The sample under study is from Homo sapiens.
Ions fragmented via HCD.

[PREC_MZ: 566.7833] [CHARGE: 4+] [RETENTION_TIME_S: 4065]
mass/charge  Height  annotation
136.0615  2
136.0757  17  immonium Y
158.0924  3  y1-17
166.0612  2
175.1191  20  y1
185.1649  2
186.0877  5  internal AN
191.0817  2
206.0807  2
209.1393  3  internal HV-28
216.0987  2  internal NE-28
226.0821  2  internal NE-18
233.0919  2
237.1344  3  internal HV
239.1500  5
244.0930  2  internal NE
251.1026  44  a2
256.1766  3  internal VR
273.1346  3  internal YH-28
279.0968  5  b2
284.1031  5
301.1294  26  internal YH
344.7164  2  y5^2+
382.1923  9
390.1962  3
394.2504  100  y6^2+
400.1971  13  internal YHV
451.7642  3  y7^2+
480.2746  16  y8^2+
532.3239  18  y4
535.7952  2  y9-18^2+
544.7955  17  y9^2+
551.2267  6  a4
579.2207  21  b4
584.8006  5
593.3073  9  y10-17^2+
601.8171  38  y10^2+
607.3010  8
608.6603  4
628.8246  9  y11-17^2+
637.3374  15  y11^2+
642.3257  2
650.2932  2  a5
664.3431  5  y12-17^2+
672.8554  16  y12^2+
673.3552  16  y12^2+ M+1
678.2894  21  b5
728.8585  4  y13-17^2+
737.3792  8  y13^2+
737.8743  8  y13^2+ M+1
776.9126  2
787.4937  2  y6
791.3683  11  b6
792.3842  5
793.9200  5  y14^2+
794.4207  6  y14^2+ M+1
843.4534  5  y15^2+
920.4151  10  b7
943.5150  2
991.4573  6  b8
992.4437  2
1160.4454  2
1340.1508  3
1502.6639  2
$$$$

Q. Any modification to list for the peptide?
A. Negative.

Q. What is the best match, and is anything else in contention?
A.
1. DYYHVLEAANEGDVRPFIR (prob. 99%)

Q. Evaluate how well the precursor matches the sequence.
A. The calculated value is m/z 566.7828, and the resulting error is +0.8 ppm.

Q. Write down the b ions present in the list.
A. b2, b4, b5, b6, b7 and b8.

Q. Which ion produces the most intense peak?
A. The annotation at m/z 394.2504 is y6^2+, which stands for the last 6 residues (VRPFIR), charge 2+.

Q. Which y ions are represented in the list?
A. y1, y4, y5, y6, y7, y8, y9, y10, y11, y12, y13, y14 and y15.